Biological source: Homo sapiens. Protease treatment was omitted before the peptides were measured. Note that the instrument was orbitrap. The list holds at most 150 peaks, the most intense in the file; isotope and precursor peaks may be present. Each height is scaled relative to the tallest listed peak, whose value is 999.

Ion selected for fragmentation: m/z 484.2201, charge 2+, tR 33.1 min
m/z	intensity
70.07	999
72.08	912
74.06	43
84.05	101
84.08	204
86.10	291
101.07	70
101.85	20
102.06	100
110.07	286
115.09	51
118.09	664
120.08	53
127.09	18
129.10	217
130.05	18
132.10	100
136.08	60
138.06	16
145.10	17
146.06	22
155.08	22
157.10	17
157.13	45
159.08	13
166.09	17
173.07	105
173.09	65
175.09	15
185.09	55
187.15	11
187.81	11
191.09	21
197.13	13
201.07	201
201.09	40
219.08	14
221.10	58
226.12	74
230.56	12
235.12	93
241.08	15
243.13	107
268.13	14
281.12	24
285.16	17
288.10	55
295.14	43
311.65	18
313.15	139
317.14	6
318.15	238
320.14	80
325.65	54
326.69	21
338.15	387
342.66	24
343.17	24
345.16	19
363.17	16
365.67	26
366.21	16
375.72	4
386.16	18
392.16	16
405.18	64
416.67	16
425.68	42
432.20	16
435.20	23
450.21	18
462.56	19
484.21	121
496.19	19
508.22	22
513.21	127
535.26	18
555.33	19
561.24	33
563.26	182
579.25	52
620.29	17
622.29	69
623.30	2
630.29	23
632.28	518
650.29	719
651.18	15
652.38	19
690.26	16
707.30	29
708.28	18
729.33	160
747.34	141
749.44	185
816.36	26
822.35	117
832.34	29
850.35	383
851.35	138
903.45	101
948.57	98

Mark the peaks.
y1+ 118.09, y2+ 221.10, y3+ 318.15, y4+ 405.18, y6+ 630.29, b2+ 201.09, b3+ 338.15, b4+ 435.20, b5+ 563.26, b6+ 650.29, b6++ 325.65, b7+ 747.34, b8+ 850.35, b8++ 425.68, b3-H2O+ 320.14, b6-H2O+ 632.28, b6-NH3++ 317.14, b7-H2O+ 729.33, b7-NH3++ 365.67, b8-H2O+ 832.34, b8-H2O++ 416.67, a2+ 173.09, a5+ 535.26, a6+ 622.29, a8+ 822.35, int(SP-CO) 157.10, int(PC-CO) 173.07, int(SP) 185.09, int(PC) 201.07, int(PQ) 226.12, int(HP) 235.12, int(SPC) 288.10, int(PQS-H2O) 295.14, int(PQS) 313.15, int(HPQS) 450.21, int(PQSPC) 513.21, immonium P 70.07, immonium V 72.08, immonium E-H2O 84.05, immonium Q 101.07, immonium E 102.06, immonium H 110.07, a6+ M+1 623.30

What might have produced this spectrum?
AEHPQSPCV (high)